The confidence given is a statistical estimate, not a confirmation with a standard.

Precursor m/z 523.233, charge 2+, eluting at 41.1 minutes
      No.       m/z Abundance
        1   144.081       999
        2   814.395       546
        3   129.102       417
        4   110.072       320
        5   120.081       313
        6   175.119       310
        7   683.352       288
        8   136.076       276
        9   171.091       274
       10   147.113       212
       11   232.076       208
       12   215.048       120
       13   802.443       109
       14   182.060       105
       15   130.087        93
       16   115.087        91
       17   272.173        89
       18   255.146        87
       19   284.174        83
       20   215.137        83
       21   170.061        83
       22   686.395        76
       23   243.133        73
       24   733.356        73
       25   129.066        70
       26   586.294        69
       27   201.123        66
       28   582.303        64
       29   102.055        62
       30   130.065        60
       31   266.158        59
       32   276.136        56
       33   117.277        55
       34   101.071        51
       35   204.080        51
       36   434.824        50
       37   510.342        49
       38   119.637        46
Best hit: AC(cam)MTYFPR
Posterior probability: 0.99
Runners-up: none close
Modifications: carbamidomethylation on C2 | Molecular formula: C46H68N12O12S2 | Intensity explained: 36% | Bonds covered: 5 of 7 | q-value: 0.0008 | Protein match: Proline-, glutamic acid- and leucine-rich protein 1 (PELP1, Q8IZL8) | Protein positions: 201-208 | Organism: Homo sapiens | Order not fixed by the main ion series: A1-C2, Y5-F6
Peak identities: y1+ (175.119), y2+ (272.173), y4+ (582.303), y5+ (683.352), y6+ (814.395), b2+ (232.076), y2-NH3+ (255.146), a2+ (204.080), imm. F (120.081), imm. Y (136.076)

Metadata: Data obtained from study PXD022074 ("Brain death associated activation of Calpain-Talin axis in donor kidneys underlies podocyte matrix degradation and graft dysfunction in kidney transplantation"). Organism: Homo sapiens. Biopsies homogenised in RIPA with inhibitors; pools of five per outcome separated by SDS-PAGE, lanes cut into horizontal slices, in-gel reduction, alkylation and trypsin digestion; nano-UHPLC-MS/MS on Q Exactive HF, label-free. Protease: trypsin. The instrument in this experiment was Q Exactive HF.